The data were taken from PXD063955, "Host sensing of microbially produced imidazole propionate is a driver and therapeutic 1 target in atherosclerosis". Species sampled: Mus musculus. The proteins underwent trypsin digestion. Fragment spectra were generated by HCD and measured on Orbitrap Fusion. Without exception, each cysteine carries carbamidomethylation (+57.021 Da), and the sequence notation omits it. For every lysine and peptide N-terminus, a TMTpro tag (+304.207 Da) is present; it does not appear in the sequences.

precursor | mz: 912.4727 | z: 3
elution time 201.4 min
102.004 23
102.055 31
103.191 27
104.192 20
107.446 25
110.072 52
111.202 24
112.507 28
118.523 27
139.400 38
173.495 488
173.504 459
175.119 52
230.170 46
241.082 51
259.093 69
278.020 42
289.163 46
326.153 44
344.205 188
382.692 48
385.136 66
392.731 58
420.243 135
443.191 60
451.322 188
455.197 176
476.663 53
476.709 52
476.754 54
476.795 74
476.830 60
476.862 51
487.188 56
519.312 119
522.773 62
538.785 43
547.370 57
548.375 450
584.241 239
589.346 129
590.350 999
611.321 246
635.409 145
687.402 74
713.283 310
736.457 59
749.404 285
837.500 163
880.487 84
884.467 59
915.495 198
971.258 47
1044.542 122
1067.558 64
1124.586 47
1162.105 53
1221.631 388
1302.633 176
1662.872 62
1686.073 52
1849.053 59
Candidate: DVAPPMEEEIVPGN[+0.9840]DTTSPK
ID confidence: probable, 95%
Mods: deamidation on N14
Calculated mass: 2734.3868 Da
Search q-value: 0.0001
Protein: Microtubule-associated protein 4 (Map4, P27546)
Residues: 328-347
Residues the ladder does not order: P5-M6, I10-V11, N14-D15
What each peak is: 590.350 b3, 548.375 y2, 1221.631 y9, 713.283 PPMEEE internal, 611.321 y9 2+, 584.241 PPMEE internal, 915.495 b6, 451.322 y1, 455.197 PPME internal, 1302.633 b9, 837.500 y5, 635.409 y3, 420.243 b1, 1044.542 b7, 519.312 b2, 687.402 b4, 259.093 EE internal, 385.136 PGN[+0.9840]D internal, 1067.558 y7, 736.457 y4, 487.188 PMEE internal, 241.082 EE-H2O internal, 1124.586 y8, 326.153 PPM internal, 102.055 imm(E)